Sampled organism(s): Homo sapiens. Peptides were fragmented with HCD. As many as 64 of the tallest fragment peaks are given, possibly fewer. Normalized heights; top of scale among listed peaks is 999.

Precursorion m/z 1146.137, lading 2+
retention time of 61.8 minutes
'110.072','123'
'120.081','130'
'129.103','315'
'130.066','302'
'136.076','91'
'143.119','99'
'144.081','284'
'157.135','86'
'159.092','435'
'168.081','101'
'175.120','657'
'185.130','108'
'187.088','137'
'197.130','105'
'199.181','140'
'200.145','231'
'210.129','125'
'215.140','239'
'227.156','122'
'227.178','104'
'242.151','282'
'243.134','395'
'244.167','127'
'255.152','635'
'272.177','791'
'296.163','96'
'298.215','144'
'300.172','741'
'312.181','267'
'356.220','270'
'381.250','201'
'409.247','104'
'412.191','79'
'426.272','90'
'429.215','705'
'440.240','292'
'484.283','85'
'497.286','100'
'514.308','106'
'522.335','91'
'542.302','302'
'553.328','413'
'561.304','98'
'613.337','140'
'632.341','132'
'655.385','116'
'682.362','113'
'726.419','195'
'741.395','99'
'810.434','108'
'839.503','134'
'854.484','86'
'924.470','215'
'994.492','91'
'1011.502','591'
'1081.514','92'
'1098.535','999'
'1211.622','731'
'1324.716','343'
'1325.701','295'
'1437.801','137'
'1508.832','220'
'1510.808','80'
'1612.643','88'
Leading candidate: WLEILQALLLSSNQELQHR (confident)
Theoretical neutral mass: 2290.2434 Da
Source protein: Protein unc-45 homolog A (UNC45A, Q9H3U1)
Protein positions: 863-881
Order not fixed by the main ion series: W1-L2
Peaks accounted for:
'110.072','123' [imm(H)]
'120.081','130' [?]
'129.103','315' [?]
'130.066','302' [?]
'136.076','91' [?]
'143.119','99' [?]
'144.081','284' [?]
'157.135','86' [int AL-CO]
'159.092','435' [imm(W)]
'168.081','101' [?]
'175.120','657' [y1]
'185.130','108' [int AL]
'187.088','137' [?]
'197.130','105' [?]
'199.181','140' [int IL-CO]
'200.145','231' [?]
'210.129','125' [?]
'215.140','239' [int LE-CO]
'227.156','122' [?]
'227.178','104' [int IL]
'242.151','282' [int LQ]
'243.134','395' [int LE]
'244.167','127' [?]
'255.152','635' [?]
'272.177','791' [a2]
'296.163','96' [?]
'298.215','144' [int ALL]
'300.172','741' [b2]
'312.181','267' [y2]
'356.220','270' [int LEI]
'381.250','201' [?]
'409.247','104' [?]
'412.191','79' [?]
'426.272','90' [int ILQA]
'429.215','705' [b3]
'440.240','292' [y3]
'484.283','85' [int EILQ]
'497.286','100' [?]
'514.308','106' [a4]
'522.335','91' [?]
'542.302','302' [b4]
'553.328','413' [y4]
'561.304','98' [?]
'613.337','140' [?]
'632.341','132' [?]
'655.385','116' [b5]
'682.362','113' [y5]
'726.419','195' [?]
'741.395','99' [?]
'810.434','108' [y6]
'839.503','134' [?]
'854.484','86' [b7]
'924.470','215' [y7]
'994.492','91' [?]
'1011.502','591' [y8]
'1081.514','92' [y9-NH3]
'1098.535','999' [y9]
'1211.622','731' [y10]
'1324.716','343' [y11]
'1325.701','295' [?]
'1437.801','137' [y12]
'1508.832','220' [y13]
'1510.808','80' [?]
'1612.643','88' [?]